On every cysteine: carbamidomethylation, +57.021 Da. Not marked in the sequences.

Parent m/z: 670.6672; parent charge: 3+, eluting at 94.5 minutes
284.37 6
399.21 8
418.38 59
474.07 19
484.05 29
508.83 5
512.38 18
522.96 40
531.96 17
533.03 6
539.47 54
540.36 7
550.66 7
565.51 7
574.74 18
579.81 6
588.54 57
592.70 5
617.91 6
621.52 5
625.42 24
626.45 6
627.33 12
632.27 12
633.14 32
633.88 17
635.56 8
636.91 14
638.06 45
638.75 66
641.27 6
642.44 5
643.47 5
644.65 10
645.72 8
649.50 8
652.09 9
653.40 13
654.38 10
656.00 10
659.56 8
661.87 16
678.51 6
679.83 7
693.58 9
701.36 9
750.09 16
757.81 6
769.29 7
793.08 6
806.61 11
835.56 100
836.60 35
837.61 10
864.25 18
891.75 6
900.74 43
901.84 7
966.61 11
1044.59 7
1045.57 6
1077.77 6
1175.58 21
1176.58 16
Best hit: LPPRVDS[+79.9663]AQMPLILDQH
Match confidence: secure
Lower-ranked matches: -
Mods: phosphorylation on S7 | Mass error: -0.4 ppm | Explained intensity: 68% | Bond coverage: 10 of 16 | Source protein: Alpha-sarcoglycan (Sgca, P82350) | Neutral mass: 2008.980 Da
Ion assignments:
- y2+, 284.37
- y3+, 399.21
- y7++, 418.38
- b9-H3PO4++, 474.07
- y8++, 484.05
- y4+, 512.38
- b9++, 522.96
- b10-H3PO4++, 539.47
- b10++, 588.54
- y11-H3PO4++, 617.91
- y5+, 625.42
- y5+ isotope, 626.45
- y16+++, 633.14
- b11++, 636.91
- precursor-H3PO4+++, 638.06
- b12-H3PO4++, 644.65
- b6+, 678.51
- b12++, 693.58
- b13-H3PO4++, 701.36
- b13++, 750.09
- b14-H3PO4++, 757.81
- b14++, 806.61
- y7+, 835.56
- y7+ isotope, 836.60
- b15++, 864.25
- y15++, 900.74
- y8+, 966.61
- b9+, 1044.59
- b9+ isotope, 1045.57
- b10+, 1175.58
- b10+ isotope, 1176.58

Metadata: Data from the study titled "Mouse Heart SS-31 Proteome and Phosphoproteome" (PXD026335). The sample was taken from Mus musculus. Experimental condition: material: heart; extract: phosphopeptide enrichment (Fe-IMAC); method: LTQ Orbitrap Velos, CID ion trap MS/MS. The digesting enzyme was trypsin. Peptide fragmentation: CID. The fragment scans are low resolution (about ±0.5 m/z).